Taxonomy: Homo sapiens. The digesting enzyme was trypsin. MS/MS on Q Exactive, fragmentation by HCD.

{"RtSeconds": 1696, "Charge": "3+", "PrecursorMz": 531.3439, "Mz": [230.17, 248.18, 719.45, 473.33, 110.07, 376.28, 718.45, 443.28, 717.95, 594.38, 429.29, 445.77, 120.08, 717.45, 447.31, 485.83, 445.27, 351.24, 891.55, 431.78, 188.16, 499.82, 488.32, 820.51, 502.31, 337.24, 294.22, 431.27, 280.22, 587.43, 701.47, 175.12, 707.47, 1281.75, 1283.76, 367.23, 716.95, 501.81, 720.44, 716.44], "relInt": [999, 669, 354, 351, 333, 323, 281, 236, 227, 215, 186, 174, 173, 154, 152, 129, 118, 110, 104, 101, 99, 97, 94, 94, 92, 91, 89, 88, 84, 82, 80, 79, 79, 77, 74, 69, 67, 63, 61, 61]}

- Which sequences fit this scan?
  * [TMT6plex]-K[TMT6plex]NPSIFAK[TMT6plex] (99%)

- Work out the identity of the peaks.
  cleaved tag	230.17
y1	376.28
b4(2+)	443.28
y3	594.38
immonium F	120.08
y2	447.31
b2(2+)	351.24
y6	891.55
b5(2+)	499.82
b1(2+)	294.22
b1	587.43
b2	701.47
y4	707.47